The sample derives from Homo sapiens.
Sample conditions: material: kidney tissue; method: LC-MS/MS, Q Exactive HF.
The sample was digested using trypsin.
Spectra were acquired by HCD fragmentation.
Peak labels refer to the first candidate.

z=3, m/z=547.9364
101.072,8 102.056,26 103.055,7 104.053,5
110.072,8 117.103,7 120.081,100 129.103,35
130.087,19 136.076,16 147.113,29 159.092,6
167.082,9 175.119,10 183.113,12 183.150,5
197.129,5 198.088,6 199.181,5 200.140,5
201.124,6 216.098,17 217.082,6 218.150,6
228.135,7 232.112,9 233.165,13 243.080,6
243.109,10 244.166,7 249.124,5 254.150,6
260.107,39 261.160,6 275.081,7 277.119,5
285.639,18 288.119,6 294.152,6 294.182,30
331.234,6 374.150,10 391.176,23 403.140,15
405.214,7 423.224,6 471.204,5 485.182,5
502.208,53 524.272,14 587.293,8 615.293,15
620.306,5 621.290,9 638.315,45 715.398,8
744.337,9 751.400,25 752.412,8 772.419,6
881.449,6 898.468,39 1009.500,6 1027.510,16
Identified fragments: 147.113 is y1; 294.182 is y2; 423.224 is y3; 524.272 is y4; 638.315 is y5; 751.400 is y6; 898.468 is y7; 1027.510 is y8; 260.107 is b2; 374.150 is b3; 502.208 is b4; 615.293 is b5; 744.337 is b6; 129.103 is y1-H2O; 130.087 is y1-NH3; 405.214 is y3-H2O; 620.306 is y5-H2O; 621.290 is y5-NH3; 881.449 is y7-NH3; 1009.500 is y8-H2O; 485.182 is b4-NH3; 232.112 is a2; 198.088 is int. NT-H2O; 200.140 is int. LN-CO; 216.098 is int. NT; 228.135 is int. LN; 233.165 is int. FL-CO; 243.109 is int. NQ; 249.124 is int. EF-CO; 261.160 is int. FL; 275.081 is int. C(cam)N; 277.119 is int. EF; 403.140 is int. C(cam)NQ; 101.072 is imm. Q; 102.056 is imm. E; 120.081 is imm. F
Potential peptides:
1. VC(cam)NQIEFLNTEFK	99%
Molecular formula: C73H112N18O23S; Calculated monoisotopic mass: 1640.7868 Da; Backbone bonds with an ion: 11 of 12; From protein: Interferon-induced protein with tetratricopeptide repeats 3 (IFIT3, O14879); Organism: Homo sapiens; Order taken from the database: V1-C2